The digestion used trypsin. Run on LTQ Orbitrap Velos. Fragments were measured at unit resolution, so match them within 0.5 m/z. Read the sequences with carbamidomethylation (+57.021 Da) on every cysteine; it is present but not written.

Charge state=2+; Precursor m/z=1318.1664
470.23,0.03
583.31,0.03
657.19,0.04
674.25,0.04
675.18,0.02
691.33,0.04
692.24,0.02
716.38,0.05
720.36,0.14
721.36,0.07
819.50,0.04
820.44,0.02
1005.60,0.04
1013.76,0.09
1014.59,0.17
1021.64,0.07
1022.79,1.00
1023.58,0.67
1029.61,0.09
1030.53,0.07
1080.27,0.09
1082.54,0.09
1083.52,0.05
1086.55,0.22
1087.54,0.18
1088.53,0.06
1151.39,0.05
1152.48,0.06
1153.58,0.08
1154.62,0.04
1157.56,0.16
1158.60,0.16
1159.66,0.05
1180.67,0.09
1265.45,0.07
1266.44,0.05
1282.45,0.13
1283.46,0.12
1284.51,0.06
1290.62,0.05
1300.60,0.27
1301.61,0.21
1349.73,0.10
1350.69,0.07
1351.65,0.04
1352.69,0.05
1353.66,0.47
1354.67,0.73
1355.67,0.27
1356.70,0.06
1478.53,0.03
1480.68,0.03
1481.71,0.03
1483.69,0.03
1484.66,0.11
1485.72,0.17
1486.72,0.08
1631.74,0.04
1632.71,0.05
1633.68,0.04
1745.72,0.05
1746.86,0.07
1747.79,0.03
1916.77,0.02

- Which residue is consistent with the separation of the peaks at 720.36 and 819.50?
  The gap comes to 99.14. The residue that fits is valine (V), residue mass 99.07.

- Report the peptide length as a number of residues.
  24 residues long.

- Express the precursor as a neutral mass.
  Applying (m/z − 1.00728) × 2 yields 2634.318 Da.

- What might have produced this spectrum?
  #1 IYAEDPSNNFMPVAGPLVHLSTPR(+10) (0.99)

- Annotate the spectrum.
  1022.79: y19^2+
1353.66: y13
1086.55: y10
1087.54: y10 isotope
1157.56: y11
720.36: y6
1282.45: b11
1283.46: b11 isotope
1484.66: y14
1029.61: y9
1080.27: y20^2+
1030.53: y9 isotope
1265.45: b11-17
721.36: y6 isotope
1266.44: b11-17 isotope
1151.39: b10
1745.72: y16
819.50: y7
1631.74: y15
583.31: y5
470.23: y4
1478.53: b13
820.44: y7 isotope

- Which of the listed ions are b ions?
  b10, b11 and b13.

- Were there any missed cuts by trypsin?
  The peptide contains none.